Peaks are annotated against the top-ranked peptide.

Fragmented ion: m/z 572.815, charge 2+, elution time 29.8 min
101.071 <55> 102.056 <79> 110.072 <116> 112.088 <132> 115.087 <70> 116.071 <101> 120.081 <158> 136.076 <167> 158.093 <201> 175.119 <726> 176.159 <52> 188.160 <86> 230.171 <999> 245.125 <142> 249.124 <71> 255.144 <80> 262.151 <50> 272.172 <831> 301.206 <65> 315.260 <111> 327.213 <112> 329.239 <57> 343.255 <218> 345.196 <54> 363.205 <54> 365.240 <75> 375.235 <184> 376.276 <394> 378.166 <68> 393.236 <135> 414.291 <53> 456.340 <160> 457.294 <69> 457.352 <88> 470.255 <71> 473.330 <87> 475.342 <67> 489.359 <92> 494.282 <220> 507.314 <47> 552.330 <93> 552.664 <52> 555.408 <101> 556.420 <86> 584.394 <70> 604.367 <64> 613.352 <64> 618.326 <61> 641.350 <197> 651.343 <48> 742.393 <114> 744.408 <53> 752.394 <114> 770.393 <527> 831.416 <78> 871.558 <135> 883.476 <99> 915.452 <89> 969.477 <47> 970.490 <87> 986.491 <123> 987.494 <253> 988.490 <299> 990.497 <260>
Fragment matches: 175.119 -> y1 +R | 262.151 -> y2 +S | 375.235 -> y3 +L | 651.343 -> y5 +FE | 752.394 -> y6 +T | 393.236 -> b1 +(tmt)-Y | 494.282 -> b2 +T | 641.350 -> b3 +F | 770.393 -> b4 +E | 883.476 -> b5 +L | 158.093 -> y1-NH3 | 245.125 -> y2-NH3 | 365.240 -> a1 | 613.352 -> a3 | 742.393 -> a4 | 378.166 -> internal TFE | 102.056 -> immonium E | 112.088 -> immonium R-NH3 | 120.081 -> immonium F | 136.076 -> immonium Y | 230.171 -> intact tag
First choice: (tmt)-YTFELSR
Confidence: near certain
Modifications: a TMT 6/10/11-plex tag on the N-terminus
Matched intensity: 46%
Backbone bonds with an ion: 6 of 6
Measured neutral mass: 1143.615 Da

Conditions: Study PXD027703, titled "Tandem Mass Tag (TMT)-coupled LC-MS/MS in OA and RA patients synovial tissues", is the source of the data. Sample source (organism): Homo sapiens. Recorded for this sample: run type: fraction series; material: synovial tissue; mixed groups: rheumatoid arthritis pools and osteoarthritis pools; extract: high pH reversed-phase peptide fraction. The sample was digested using trypsin. The peptide ions were fragmented by HCD; the mass spectrometer was Q Exactive.